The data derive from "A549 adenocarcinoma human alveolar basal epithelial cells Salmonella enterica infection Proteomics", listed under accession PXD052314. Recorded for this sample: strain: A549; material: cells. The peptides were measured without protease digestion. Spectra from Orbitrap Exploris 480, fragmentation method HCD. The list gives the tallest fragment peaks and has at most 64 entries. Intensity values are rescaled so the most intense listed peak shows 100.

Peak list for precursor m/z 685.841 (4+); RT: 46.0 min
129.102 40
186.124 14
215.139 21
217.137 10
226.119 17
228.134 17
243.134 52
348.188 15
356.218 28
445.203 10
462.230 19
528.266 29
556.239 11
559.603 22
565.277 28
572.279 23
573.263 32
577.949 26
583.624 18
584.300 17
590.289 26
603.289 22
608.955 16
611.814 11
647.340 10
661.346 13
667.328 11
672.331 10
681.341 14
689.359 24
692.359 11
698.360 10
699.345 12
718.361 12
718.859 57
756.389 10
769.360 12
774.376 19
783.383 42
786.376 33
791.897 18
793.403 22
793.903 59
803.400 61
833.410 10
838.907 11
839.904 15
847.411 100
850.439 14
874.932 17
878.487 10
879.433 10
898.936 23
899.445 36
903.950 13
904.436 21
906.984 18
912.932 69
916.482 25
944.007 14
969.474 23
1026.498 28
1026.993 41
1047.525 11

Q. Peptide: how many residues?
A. Residues: 23.

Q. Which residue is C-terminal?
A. Serine (S)

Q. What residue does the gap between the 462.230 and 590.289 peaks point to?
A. The interval measures 128.059 and matches glutamine (Q), residue mass 128.059.

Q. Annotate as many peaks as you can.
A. y(3) +KNS (348.188), y(4) +N (462.230), y(5) +Q (590.289), y(6) +V (689.359), y(7) +N (803.400), y(8) +L (916.482), y(9) +M (1047.525), b(10)^2 (611.814), b(11)^2 +V (661.346), b(12)^2 +D (718.859), b(13)^2 +E (783.383), b(14)^2 +Q (847.411), b(14)^3 (565.277), b(15)^2 +M (912.932), b(15)^3 (608.955), b(16)^2 +L (969.474), b(17)^2 +N (1026.498), y(4)-17 (445.203), y(5)-18 (572.279), y(5)-17 (573.263), y(6)-17 (672.331), y(7)-17 (786.376), y(15)-18^2 (879.433), b(13)-18^2 (774.376), prec-18^4 (681.341), internal-LN (228.134), b(17)^2 13C (1026.993)

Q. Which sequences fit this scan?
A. VFRGRMSMKEVDEQMLNVQNKNS 99%

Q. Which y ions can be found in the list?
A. y3, y4, y5, y6, y7, y8 and y9.

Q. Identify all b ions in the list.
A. b10, b11, b12, b13, b14, b15, b16 and b17.